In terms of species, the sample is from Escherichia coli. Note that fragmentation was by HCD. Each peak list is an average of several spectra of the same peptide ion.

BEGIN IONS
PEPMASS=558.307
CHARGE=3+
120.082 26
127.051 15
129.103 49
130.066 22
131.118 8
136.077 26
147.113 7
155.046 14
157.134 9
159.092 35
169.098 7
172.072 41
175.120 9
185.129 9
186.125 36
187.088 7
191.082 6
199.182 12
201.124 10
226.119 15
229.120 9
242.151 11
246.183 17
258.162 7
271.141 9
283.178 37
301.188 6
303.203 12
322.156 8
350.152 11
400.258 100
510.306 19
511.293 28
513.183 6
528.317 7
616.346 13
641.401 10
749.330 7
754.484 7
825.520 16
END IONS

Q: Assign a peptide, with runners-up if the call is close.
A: GNVEYWVALIQPGKV, probability 99%

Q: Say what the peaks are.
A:
- Y immonium, 136.077
- b2-NH3+, 155.046
- int. AL-CO, 157.134
- W immonium, 159.092
- b2+, 172.072
- int. AL, 185.129
- int. GK, 186.125
- int. VE-CO, 201.124
- int. QP, 226.119
- int. VE, 229.120
- int. IQ, 242.151
- y2+, 246.183
- b3+, 271.141
- int. PGK, 283.178
- y3+, 303.203
- int. YW-CO, 322.156
- int. YW, 350.152
- y4+, 400.258
- y5-NH3+, 511.293
- y5+, 528.317
- y6+, 641.401
- b6+, 749.330
- y7+, 754.484
- y8+, 825.520

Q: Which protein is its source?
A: Large ribosomal subunit protein uL16 (rplP, P0ADY7), residues 87 to 101.